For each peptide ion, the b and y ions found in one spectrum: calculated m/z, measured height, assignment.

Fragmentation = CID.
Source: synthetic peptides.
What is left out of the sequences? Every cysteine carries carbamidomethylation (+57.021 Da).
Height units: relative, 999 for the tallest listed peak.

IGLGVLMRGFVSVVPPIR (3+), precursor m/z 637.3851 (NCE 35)
(482.309,999) "y4"
(714.923,755) "b14 2+"
(581.377,599) "y5"
(767.477,391) "y7"
(572.339,363) "b11 2+"
(665.389,348) "b13 2+"
(615.855,259) "b12 2+"
(735.934,170) "y13 2+"
(813.979,130) "y15 2+"
(679.392,117) "y12 2+"
(680.445,113) "y6"
(522.805,95) "b10 2+"
(870.521,78) "y16 2+"
(866.546,76) "y8"
(785.469,76) "y14 2+"
(899.032,66) "y17 2+"
(440.287,58) "b5"
(840.512,58) "b8"
(1143.671,57) "b11"
(241.658,54) "y4 2+"
(507.311,52) "y9 2+"
(535.821,47) "y10 2+"
(868.518,47) "b17 2+"
(553.371,41) "b6"
(1044.602,39) "b10"
(1013.614,37) "y9"
(385.256,36) "y3"
(291.192,35) "y5 2+"
(763.450,34) "b15 2+"
(684.411,33) "b7"
(1329.771,33) "b13"
(384.242,30) "y7 2+"
(433.777,26) "y8 2+"
(897.534,25) "b9"
(449.271,21) "b9 2+"
(288.203,21) "y2"
(284.197,21) "b3"
(811.976,20) "b16 2+"
(1428.840,17) "b14"
(1230.703,16) "b12"
(420.760,13) "b8 2+"
(1070.636,13) "y10"
(340.726,12) "y6 2+"
(341.218,12) "b4"
(1226.737,1) "y11"

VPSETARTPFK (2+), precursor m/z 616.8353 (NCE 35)
(567.301,999) "y10 2+"
(1036.542,151) "y9"
(518.775,128) "y9 2+"
(820.468,111) "y7"
(842.437,90) "b8"
(1086.558,86) "b10"
(719.420,60) "y6"
(391.234,56) "y3"
(543.783,47) "b10 2+"
(741.389,41) "b7"
(949.510,41) "y8"
(492.282,32) "y4"
(648.383,29) "y5"
(585.288,28) "b6"
(413.203,27) "b4"
(197.128,18) "b2"
(1133.595,18) "y10"
(514.251,14) "b5"
(475.259,12) "y8 2+"
(470.248,10) "b9 2+"
(294.181,10) "y2"
(284.160,9) "b3"
(421.722,6) "b8 2+"
(410.737,5) "y7 2+"
(371.198,4) "b7 2+"

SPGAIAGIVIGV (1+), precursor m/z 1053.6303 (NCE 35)
(879.530,999) "b10"
(766.446,794) "b9"
(667.377,412) "b8"
(936.551,373) "b11"
(554.293,65) "b7"
(426.235,49) "b5"
(497.272,43) "b6"
(628.403,38) "y7"
(741.487,17) "y8"
(869.545,15) "y10"
(966.598,7) "y11"
(313.151,5) "b4"
(557.366,5) "y6"
(812.524,1) "y9"

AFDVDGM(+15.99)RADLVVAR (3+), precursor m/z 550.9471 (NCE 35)
(716.864,999) "y13 2+"
(659.351,350) "y12 2+"
(609.817,278) "y11 2+"
(334.140,133) "b3"
(604.274,109) "b11 2+"
(653.808,93) "b12 2+"
(219.113,91) "b2"
(444.293,84) "y4"
(345.224,74) "y3"
(752.292,68) "b7"
(433.208,56) "b4"
(672.404,52) "y6"
(490.219,52) "b9 2+"
(557.377,44) "y5"
(450.275,36) "y8 2+"
(790.398,32) "y14 2+"
(523.792,19) "y9 2+"
(454.700,18) "b8 2+"
(743.441,11) "y7"
(738.861,7) "b14 2+"
(246.156,7) "y2"
(1094.457,6) "b10"
(175.119,4) "y1"
(1103.599,4) "y10"
(899.542,4) "y8"
(279.192,3) "y5 2+"
(979.430,2) "b9"
(908.393,2) "b8"
(1207.541,2) "b11"
(222.650,1) "y4 2+"
(372.224,1) "y7 2+"
(336.706,1) "y6 2+"
(173.116,1) "y3 2+"

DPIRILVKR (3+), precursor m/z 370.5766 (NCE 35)
(449.321,999) "y7 2+"
(402.282,884) "y3"
(392.779,505) "y6 2+"
(303.214,295) "y2"
(595.356,260) "b5"
(354.724,259) "b6 2+"
(175.119,233) "y1"
(497.848,214) "y8 2+"
(515.366,196) "y4"
(482.272,190) "b4"
(298.182,142) "b5 2+"
(241.640,133) "b4 2+"
(258.187,92) "y4 2+"
(213.087,80) "b2"
(314.729,70) "y5 2+"
(404.258,69) "b7 2+"
(708.440,65) "b6"
(201.645,60) "y3 2+"
(468.305,38) "b8 2+"
(628.450,34) "y5"
(807.509,21) "b7"
(152.111,5) "y2 2+"

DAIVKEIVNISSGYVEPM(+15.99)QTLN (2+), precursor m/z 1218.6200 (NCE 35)
(1341.599,999) "y12"
(1588.858,903) "b15"
(1095.641,899) "b10"
(1096.051,899) "b20 2+"
(1717.901,782) "b16"
(719.339,763) "y6"
(1489.790,523) "b14"
(848.382,517) "y7"
(947.450,459) "y8"
(1182.673,350) "b11"
(1152.593,341) "b21 2+"
(1167.535,297) "y10"
(1568.726,282) "y14"
(1254.567,262) "y11"
(868.514,245) "b8"
(1110.514,219) "y9"
(1161.106,208) "y21 2+"
(1326.726,163) "b13"
(1454.683,148) "y13"
(1269.705,139) "b12"
(982.557,123) "b9"
(769.445,111) "b7"
(1069.046,111) "y19 2+"
(1667.795,93) "y15"
(656.361,58) "b6"
(1125.588,53) "y20 2+"
(1019.512,52) "y18 2+"
(1045.527,42) "b19 2+"
(527.319,29) "b5"
(622.286,24) "y5"
(1961.989,22) "b18"
(981.498,17) "b18 2+"
(859.454,15) "b16 2+"
(1780.879,14) "y16"
(635.356,12) "b12 2+"
(745.398,10) "b14 2+"
(475.251,9) "y4"
(399.224,9) "b4"
(1814.953,5) "b17"
(1909.921,2) "y17"

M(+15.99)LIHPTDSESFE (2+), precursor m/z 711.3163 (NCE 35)
(1127.504,999) "b10"
(1040.472,778) "b9"
(637.790,686) "b11 2+"
(637.799,686) "y11 2+"
(564.255,375) "b10 2+"
(295.129,345) "y2"
(1274.572,290) "b11"
(1274.590,290) "y11"
(911.363,276) "y8"
(911.429,276) "b8"
(511.203,245) "y4"
(511.270,245) "b4"
(581.257,212) "y10 2+"
(1048.422,192) "y9"
(824.397,163) "b7"
(382.161,146) "y3"
(1161.506,121) "y10"
(374.211,98) "b3"
(520.740,72) "b9 2+"
(598.235,70) "y5"
(524.715,47) "y9 2+"
(261.127,24) "b2"
(608.323,13) "b5"
(456.218,5) "b8 2+"
(814.310,4) "y7"
(412.702,3) "b7 2+"

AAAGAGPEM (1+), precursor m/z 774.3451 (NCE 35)
(632.271,999) "y7"
(433.175,749) "y4"
(561.234,739) "y6"
(376.154,647) "y3"
(625.294,493) "b8"
(504.212,242) "y5"
(399.199,140) "b6"
(703.308,32) "y8"
(342.177,31) "b5"
(271.140,21) "b4"
(496.251,13) "b7"
(279.101,8) "y2"

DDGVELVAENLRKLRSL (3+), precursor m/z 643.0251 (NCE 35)
(770.962,999) "y13 2+"
(600.365,241) "y10 2+"
(706.441,197) "y12 2+"
(849.007,193) "y15 2+"
(649.899,106) "y11 2+"
(820.496,67) "y14 2+"
(288.083,65) "b3"
(564.846,63) "y9 2+"
(387.151,51) "b4"
(616.414,44) "y5"
(629.278,39) "b6"
(500.325,31) "y8 2+"
(231.061,31) "b2"
(516.194,23) "b5"
(728.346,22) "b7"
(443.303,13) "y7 2+"
(488.319,11) "y4"
(898.487,10) "b16 2+"
(375.235,7) "y3"
(799.383,6) "b8"
(906.521,5) "y16 2+"
(928.426,4) "b9"
(720.378,4) "b13 2+"
(776.920,3) "b14 2+"
(1155.553,2) "b11"
(999.642,1) "y8"
(1042.469,1) "b10"
(219.134,1) "y2"
(885.599,1) "y7"
(1311.654,1) "b12"
(1298.790,1) "y11"